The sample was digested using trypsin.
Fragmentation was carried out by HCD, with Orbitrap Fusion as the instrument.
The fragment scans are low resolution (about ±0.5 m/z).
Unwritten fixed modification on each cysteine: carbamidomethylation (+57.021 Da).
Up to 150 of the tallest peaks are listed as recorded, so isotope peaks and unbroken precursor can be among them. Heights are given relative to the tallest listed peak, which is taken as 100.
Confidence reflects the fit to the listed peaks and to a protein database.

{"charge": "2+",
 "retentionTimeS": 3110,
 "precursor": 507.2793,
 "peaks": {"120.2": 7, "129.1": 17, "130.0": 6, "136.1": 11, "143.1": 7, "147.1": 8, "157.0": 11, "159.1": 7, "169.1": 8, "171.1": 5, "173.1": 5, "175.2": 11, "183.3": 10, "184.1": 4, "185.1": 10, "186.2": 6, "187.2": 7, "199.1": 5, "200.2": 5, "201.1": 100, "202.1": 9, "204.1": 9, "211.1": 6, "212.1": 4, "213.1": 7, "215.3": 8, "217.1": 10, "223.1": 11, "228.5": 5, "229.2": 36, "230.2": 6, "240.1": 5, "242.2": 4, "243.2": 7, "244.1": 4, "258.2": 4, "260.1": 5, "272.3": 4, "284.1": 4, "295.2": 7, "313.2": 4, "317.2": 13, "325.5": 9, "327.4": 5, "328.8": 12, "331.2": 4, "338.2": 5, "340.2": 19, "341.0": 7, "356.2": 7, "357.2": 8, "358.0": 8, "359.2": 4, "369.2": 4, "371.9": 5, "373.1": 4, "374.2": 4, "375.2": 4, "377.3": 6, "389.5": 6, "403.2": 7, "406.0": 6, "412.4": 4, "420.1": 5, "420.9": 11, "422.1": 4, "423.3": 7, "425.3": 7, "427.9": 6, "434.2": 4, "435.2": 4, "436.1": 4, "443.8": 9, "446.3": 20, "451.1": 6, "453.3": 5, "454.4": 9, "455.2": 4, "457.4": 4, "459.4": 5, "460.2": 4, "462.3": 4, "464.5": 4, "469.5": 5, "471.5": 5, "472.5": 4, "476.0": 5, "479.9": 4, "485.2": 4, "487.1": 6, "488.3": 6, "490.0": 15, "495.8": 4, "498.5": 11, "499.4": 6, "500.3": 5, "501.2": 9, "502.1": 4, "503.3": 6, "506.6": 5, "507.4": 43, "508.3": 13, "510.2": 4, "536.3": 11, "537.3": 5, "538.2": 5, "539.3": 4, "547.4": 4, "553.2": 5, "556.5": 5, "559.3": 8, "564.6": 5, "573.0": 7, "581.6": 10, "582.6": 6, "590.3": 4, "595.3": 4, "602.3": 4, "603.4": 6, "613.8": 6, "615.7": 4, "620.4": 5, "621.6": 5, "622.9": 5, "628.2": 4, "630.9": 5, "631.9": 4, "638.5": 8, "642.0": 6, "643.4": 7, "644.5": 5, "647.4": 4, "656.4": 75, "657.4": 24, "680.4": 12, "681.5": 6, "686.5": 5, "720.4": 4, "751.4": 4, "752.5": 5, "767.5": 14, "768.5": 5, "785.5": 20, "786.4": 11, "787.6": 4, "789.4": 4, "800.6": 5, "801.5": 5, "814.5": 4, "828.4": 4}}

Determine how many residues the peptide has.
The peptide is 9 residues long.

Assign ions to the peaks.
147.1 -> y1 +K; 204.1 -> y2 +G; 317.2 -> y3 +I; 446.3 -> y4 +E; 559.3 -> y5 +I; 656.4 -> y6 +P; 328.8 -> y6++; 785.5 -> y7 +E; 229.2 -> b2 +DL; 129.1 -> y1-H2O; 767.5 -> y7-H2O; 211.1 -> b2-H2O; 340.2 -> b3-H2O; 201.1 -> a2; 498.5 -> parent-H2O++; 657.4 -> y6 isotope; 768.5 -> y7-H2O isotope; 786.4 -> y7 isotope

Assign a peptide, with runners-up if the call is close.
DLEPIEIGK
Confidence: high, 99%

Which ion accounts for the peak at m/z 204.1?
What appears at m/z 204.1 is y2, namely the last 2 residues (GK), charge 1+.

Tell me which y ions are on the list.
y1, y2, y3, y4, y5, y6 and y7.